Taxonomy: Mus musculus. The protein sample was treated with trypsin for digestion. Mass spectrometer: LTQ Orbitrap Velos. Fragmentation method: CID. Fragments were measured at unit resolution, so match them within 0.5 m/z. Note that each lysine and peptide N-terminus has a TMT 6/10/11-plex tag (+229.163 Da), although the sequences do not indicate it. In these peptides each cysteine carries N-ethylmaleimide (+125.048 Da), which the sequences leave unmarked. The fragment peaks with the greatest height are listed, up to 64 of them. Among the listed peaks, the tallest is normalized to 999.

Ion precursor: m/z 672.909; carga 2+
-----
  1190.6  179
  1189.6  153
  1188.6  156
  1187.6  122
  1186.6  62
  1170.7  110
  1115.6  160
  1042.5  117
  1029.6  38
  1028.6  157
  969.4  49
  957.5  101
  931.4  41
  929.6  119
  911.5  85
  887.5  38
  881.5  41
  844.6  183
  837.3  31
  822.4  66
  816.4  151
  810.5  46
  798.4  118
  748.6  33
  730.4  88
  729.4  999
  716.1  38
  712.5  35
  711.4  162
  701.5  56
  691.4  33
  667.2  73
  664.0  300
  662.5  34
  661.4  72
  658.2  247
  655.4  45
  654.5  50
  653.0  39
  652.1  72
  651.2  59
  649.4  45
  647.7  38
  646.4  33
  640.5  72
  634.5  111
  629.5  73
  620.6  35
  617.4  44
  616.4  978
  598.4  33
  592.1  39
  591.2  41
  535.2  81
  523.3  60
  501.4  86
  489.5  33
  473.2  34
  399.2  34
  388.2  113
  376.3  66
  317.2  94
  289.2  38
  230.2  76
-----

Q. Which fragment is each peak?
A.
  289.2 a1
  317.2 b1
  388.2 b2
  399.2 y3-NH3
  501.4 b3
  616.4 y5 or b4
  664.0 precursor-H2O(2+)
  701.5 a5
  711.4 b5-H2O or y6-H2O
  729.4 y6
  730.4 y6 M+1
  798.4 b6-H2O
  816.4 b6
  844.6 y7
  911.5 b7-H2O
  929.6 b7
  957.5 y8
  1028.6 y9
  1029.6 y9 M+1
  1042.5 b8
  1170.7 b9

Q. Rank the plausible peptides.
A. SAIDISILQR (prob. 99%)

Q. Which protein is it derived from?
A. Engulfment and cell motility protein 1 (Elmo1, Q8BPU7), residues 191 to 200.

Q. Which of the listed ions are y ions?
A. y6, y7, y8 and y9.